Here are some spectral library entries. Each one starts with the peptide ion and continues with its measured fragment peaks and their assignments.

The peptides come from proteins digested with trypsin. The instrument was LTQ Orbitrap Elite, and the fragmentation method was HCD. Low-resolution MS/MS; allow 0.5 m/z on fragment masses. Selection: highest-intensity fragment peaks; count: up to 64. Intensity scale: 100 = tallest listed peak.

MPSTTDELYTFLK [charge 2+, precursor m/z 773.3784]
136.0 22 imm. Y
147.1 34 y1
157.0 17
167.1 7
181.0 11
185.1 28
201.1 29 a2
229.1 19 b2
243.2 9 y2-NH3
249.1 14
250.1 8
260.2 26 y2
268.0 21
286.1 9
316.2 28 b3
369.1 9
381.2 8
387.2 10
399.3 9 b4-H2O
407.3 24 y3
456.2 8
457.2 7
502.2 7
508.3 38 y4
509.3 9 y4 isotope
521.1 8
553.5 10
574.8 7
586.0 8
597.9 9
632.6 8
636.0 8
641.4 12
671.4 33 y5
672.3 13 y5 isotope
690.2 26
698.8 14
708.2 100 y12++
709.1 14
744.4 16 b7-H2O
746.6 13
762.3 12 b7
764.8 10
784.5 22 y6
785.5 14 y6 isotope
875.3 11 b8
876.4 7 b8 isotope
913.5 20 y7
914.4 19
1028.6 31 y8
1029.5 22 y8 isotope
1129.7 41 y9
1130.6 22 y9 isotope
1230.7 38 y10
1231.7 18 y10 isotope
1232.7 8
1299.8 8 y11-H2O
1300.7 7
1317.7 72 y11
1318.7 49 y11 isotope
1319.8 14
1414.8 20 y12
1415.8 13 y12 isotope
1416.8 7
Reliability: 99%

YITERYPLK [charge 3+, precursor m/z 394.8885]
119.1 7
120.1 5
126.1 14
129.1 21 y1-H2O
130.1 24 y1-NH3
136.1 100 imm. Y
137.0 8
147.0 29 y1
175.1 3
183.1 4
187.2 4
199.2 3
201.2 10
215.2 3
249.2 28 a2
250.2 4
260.2 4 y2
261.5 6
272.2 3
275.4 6
277.1 3 b2
310.2 7
315.2 3
318.3 3
324.3 12
338.7 4 y5++
357.3 6 y3
359.3 3
366.8 8
376.4 3
377.2 5
380.5 3
387.2 7
403.4 4 y6++
431.5 3
445.3 6
453.9 39 y7++
459.0 3
500.3 3
510.5 18 y8++
519.3 3
520.3 3
522.3 3
550.2 14
551.3 5
560.3 8
561.3 3
662.4 16
663.3 14
664.3 4
675.4 3
676.4 5 y5
732.4 15
733.4 6
760.5 16
761.4 5
778.4 4
805.5 5 y6
806.5 3 y6 isotope
845.5 5
873.6 5
874.5 3
906.5 9 y7
907.5 4 y7 isotope
Reliability: 99%

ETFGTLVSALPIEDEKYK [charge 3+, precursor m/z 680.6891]
159.1 14
185.0 21
203.2 16 a2
213.1 18 b2-H2O
221.1 10
231.2 15 b2
240.1 10
288.2 19
299.2 9
306.2 10
342.2 11
343.2 10
353.2 9
360.2 10 b3-H2O
371.2 13
409.2 10
426.8 11
438.3 9 y3
472.3 15
490.3 11
500.2 24
501.2 13
511.5 86 y8++
512.6 13
518.2 22 b5-H2O
545.2 14
549.2 10
567.6 18
568.4 14
586.3 10
598.3 16
613.3 21
631.3 11 b6-H2O
632.3 12
640.9 10
647.0 24 y11++
648.0 11
657.4 10
658.4 11
668.8 15
696.7 28 y12++
697.6 9
712.3 15
713.3 10
753.2 23 y13++
781.6 9
803.3 10
803.9 9
811.4 26 y6
812.4 10 y6 isotope
832.3 27 y15++
875.5 11
905.8 17 y16++
906.7 10
924.5 12 y7
925.5 9
955.6 10
1021.6 100 y8
1022.6 78 y8 isotope
1023.5 17
1134.6 13 y9
1135.7 9 y9 isotope
1292.7 23 y11
1293.7 18 y11 isotope
Reliability: 99%

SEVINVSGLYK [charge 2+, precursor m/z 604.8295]
111.1 12
120.1 6
126.1 8
129.1 13 y1-H2O
130.1 7
133.1 40
136.1 11 imm. Y
143.1 6
147.1 8 y1
154.0 6
155.1 13
177.1 17
185.2 18
187.2 66
188.1 12
189.1 38 a2
195.1 7
199.1 11 b2-H2O
201.1 10
213.1 9
215.2 14
217.1 100 b2
219.1 6
239.2 6
243.2 8
246.2 10
283.3 7
287.2 8
310.2 11 y2
316.2 40 b3
317.2 10
327.2 9
371.1 7
387.2 7
415.2 7
429.3 7 b4
447.3 6 y8++
471.1 9
480.3 12 y4
481.4 6
488.4 10
496.7 8 y9++
498.2 7
505.2 18
506.3 11
507.5 8
567.4 30 y5
568.4 10 y5 isotope
569.5 7
587.3 28
588.3 7
590.7 7
599.0 8
666.4 18 y6
667.5 7 y6 isotope
691.4 14
692.4 20
780.5 77 y7
781.5 18 y7 isotope
893.5 64 y8
894.6 32 y8 isotope
992.6 55 y9
993.5 58
994.6 14
Reliability: 99%

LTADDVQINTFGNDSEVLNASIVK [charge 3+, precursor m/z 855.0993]
187.0 26
199.1 31
215.2 35 b2
216.1 20
227.1 51
229.1 24 y2-NH3
358.1 21
401.2 20 b4
429.2 21 y4-NH3 or b8++
446.4 39 y4
484.2 27
516.2 32 b5
517.3 25
527.2 22
587.0 27
615.3 25 b6
631.5 55 y6
632.5 29 y6 isotope
661.5 32
662.2 30
717.2 21
725.4 34 b7-H2O
727.4 28 y7-NH3
735.6 21
743.4 36 b7
744.4 89 y7
745.5 56 y7 isotope
751.0 22
755.5 21
769.6 33
770.6 21
773.4 35
774.8 24
785.4 34
792.0 21
812.4 67
813.2 28
815.3 25
818.3 100
826.9 42
831.4 27
843.3 89
850.0 61
857.1 39
858.6 22
870.4 36
884.1 24
888.1 23
900.8 24
916.6 28
927.0 26
972.4 35 y9
975.5 26 y18++
983.6 56
1001.5 31
1018.7 27
1059.7 38 y10
1060.7 33
1069.2 55
1071.5 29 b10
1169.6 43
1174.7 25 y11
1220.6 21
1493.8 25
Reliability: 99%

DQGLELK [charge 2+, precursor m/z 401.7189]
88.0 60 a1
98.1 20
101.1 10
102.1 14
126.1 16
129.1 67 y1-H2O
130.1 44
133.0 92
136.1 19
143.1 17
147.1 76 y1
159.1 15
171.1 34
173.1 9
175.1 10
183.2 55
184.1 13
185.1 9
197.1 10
199.2 10
200.2 8
202.0 9
209.0 14
210.1 8
211.2 10
216.1 9 a2
224.2 8
226.1 16 b2-H2O
227.0 27 b2-NH3
242.2 17 y2-H2O
243.1 17
244.1 31 b2
249.2 13
258.2 8
260.2 86 y2
261.1 12
266.1 13
282.1 10
288.2 10
292.2 18
300.2 44
301.1 19 b3
333.3 17
335.3 15
340.9 9
354.9 24
371.3 45
372.2 9
375.7 11
384.3 23
389.3 25 y3
411.2 11
413.2 14
421.2 9
449.2 9
491.3 9
502.4 14 y4
559.3 100 y5
560.3 29 y5 isotope
592.3 39
593.3 10
670.4 29 y6-NH3
671.4 9 y6-NH3 isotope
705.4 20
Reliability: 99%